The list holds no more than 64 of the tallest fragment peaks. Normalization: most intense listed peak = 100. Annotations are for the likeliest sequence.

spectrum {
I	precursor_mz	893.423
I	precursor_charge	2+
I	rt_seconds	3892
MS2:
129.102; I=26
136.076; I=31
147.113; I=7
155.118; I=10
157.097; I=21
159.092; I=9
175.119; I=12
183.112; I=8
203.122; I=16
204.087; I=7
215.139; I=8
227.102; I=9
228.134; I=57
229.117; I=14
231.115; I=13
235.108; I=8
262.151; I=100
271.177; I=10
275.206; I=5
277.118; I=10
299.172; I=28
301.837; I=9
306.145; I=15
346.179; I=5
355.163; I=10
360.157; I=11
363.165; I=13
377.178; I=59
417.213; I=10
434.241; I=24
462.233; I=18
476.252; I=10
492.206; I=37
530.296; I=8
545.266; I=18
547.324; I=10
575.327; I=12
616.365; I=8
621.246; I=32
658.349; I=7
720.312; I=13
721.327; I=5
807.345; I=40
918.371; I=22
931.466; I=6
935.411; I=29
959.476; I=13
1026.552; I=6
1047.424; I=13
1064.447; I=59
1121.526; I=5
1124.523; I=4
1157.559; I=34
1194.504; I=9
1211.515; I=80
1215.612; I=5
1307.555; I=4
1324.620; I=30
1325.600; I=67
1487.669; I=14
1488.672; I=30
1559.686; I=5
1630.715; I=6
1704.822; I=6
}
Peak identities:
a2	129.102
imm Y	136.076
b2	157.097
y1	175.119
b3	228.134
int. VE	229.117
int. AY	235.108
y2	262.151
a4	271.177
int. FE	277.118
b4	299.172
int. AAY	306.145
y3	377.178
a5	434.241
b5	462.233
y4	492.206
a6	547.324
b6	575.327
y5	621.246
y6	720.312
y7	807.345
y8-NH3	918.371
y8	935.411
y9-NH3	1047.424
y9	1064.447
y10-NH3	1194.504
y10	1211.515
y12	1487.669
Call: GVAAYLFEQSVEN(deam)DSR
Certainty: high
Mods: deamidation on N13
Explained intensity: 65%
From protein: Neutral ceramidase (SMACR_03841, A0A8S9A0L2)
Residues: 300-315
Order not fixed by the main ion series: G1-V2

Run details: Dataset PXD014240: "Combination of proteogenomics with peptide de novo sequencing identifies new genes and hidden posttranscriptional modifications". Sample origin: Sordaria macrospora. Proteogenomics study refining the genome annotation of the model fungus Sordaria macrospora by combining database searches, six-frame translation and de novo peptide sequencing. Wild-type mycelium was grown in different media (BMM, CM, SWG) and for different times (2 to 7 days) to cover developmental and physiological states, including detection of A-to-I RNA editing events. Peptides were produced with trypsin as the protease.